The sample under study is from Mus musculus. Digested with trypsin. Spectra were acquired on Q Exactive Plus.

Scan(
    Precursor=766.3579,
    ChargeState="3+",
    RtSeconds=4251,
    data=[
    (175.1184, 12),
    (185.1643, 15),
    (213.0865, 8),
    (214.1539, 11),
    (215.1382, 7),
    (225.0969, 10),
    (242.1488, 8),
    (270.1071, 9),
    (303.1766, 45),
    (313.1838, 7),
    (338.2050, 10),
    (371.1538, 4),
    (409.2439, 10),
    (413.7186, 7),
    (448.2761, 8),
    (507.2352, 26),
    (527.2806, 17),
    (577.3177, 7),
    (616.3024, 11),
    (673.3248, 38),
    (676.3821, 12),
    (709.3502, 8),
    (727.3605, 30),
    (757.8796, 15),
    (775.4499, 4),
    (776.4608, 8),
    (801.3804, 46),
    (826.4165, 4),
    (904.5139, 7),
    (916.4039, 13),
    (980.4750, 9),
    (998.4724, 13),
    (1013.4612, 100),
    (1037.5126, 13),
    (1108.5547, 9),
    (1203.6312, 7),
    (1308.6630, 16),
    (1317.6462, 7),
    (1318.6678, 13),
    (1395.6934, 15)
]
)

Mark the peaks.
y1 at 175.12, y2 at 303.18, y5 at 616.30, y6 at 673.32, y8 at 801.38, y9 at 916.40, y10 at 1013.46, y10++ at 507.24, b2 at 242.15, b7 at 727.36, b10 at 998.47, b3-NH3 at 338.21, b4-NH3 at 409.24, b7-H2O at 709.35, b10-H2O at 980.48, a2 at 214.15, internal-PD at 213.09, internal-PDG at 270.11, internal-GPTD at 371.15

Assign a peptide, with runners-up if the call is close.
1. QILAADDVGDASQPDGAGPTDQR (prob. 99%)